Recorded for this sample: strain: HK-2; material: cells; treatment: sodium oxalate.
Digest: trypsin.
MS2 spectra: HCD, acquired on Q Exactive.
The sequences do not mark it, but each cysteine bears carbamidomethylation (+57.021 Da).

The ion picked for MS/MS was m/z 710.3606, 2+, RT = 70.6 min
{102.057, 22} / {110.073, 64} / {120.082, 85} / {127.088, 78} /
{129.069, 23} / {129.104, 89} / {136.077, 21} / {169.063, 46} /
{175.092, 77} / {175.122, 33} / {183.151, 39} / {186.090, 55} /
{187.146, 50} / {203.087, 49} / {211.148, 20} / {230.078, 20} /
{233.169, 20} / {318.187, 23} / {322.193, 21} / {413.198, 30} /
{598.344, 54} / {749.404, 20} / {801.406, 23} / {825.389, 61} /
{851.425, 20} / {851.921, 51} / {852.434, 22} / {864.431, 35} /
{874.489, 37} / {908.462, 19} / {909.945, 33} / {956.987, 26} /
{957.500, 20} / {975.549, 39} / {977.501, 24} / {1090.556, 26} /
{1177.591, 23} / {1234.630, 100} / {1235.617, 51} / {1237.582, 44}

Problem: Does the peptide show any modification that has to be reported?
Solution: No, there is none to report.

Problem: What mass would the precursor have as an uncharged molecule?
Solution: It is 1418.707 Da, since (m/z − 1.00728) × 2 gives that value.

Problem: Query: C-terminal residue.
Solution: Arginine, symbol R.

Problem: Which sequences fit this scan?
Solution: GQGSDTYIYIFR
ID confidence: 99%

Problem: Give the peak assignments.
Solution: 120.082 [imm F]; 136.077 [imm Y]; 169.063 [b2-NH3]; 175.122 [y1]; 186.090 [b2]; 322.193 [y2]; 598.344 [y4]; 874.489 [y6]; 975.549 [y7]; 1090.556 [y8]; 1177.591 [y9]; 1234.630 [y10]

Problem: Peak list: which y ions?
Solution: y1, y2, y4, y6, y7, y8, y9 and y10.